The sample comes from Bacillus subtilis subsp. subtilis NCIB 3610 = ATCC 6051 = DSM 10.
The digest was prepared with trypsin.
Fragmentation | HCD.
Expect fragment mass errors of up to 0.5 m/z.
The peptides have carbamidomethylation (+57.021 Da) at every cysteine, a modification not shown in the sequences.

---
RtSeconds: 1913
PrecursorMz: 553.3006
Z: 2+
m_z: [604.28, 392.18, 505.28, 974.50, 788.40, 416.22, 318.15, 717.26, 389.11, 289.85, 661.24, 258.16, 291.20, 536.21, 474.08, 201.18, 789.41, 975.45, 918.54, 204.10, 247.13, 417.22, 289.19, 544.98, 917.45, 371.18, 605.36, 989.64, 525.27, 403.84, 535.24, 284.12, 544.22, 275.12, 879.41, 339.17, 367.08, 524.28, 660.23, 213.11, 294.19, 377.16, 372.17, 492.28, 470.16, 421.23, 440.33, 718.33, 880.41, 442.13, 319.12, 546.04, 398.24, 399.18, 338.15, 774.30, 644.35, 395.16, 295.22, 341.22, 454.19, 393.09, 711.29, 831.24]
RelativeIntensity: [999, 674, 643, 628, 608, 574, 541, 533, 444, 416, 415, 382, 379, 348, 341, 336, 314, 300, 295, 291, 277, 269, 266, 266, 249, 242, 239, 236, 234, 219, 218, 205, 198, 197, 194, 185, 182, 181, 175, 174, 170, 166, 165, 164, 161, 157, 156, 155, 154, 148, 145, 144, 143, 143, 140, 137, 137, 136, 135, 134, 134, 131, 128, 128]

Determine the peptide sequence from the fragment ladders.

At charge 2+, a precursor m/z of 553.3006 gives a neutral mass of 1104.587 Da.

Take water plus a proton (19.018) as the start and read the y series from the C-terminus:
y2 204.10: +185.08 = tentatively A + N, or G + K/Q, order unknown
y3 291.20: +87.10 = S
y4 392.18: +100.98 = T
y5 505.28: +113.10 = L/I
y6 604.28: +99.00 = V
y7 717.26: +112.98 = L/I
y8 788.40: +71.14 = A
y9 917.45: +129.05 = E
y10 974.50: +57.05 = G
Last y ion to MH+: 131.09 = M

b series | from N-terminus | start H+ (1.007):
b? 318.15: +317.14 = tentatively M + W, order unknown
b? 389.11: +70.96 = A

What the steps support is MGEALVLTS[gap 185.08]; they leave the rest open. Read L as L or I.

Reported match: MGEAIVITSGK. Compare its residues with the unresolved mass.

- GK: calculated 185.116, observed 185.08
The peptide's calculated mass is 1104.585 Da.

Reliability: very strong, 99%
Peak labels: y2 = 204.10, y3 = 291.20, y4 = 392.18, y5 = 505.28, y6 = 604.28, y7 = 717.26, y8 = 788.40, y9 = 917.45, y10 = 974.50, b3 = 318.15, b4 = 389.11, b4-H2O = 371.18, prec-H2O++ = 544.22, y4 isotope = 393.09, y6 isotope = 605.36, y7 isotope = 718.33, y8 isotope = 789.41, y10 isotope = 975.45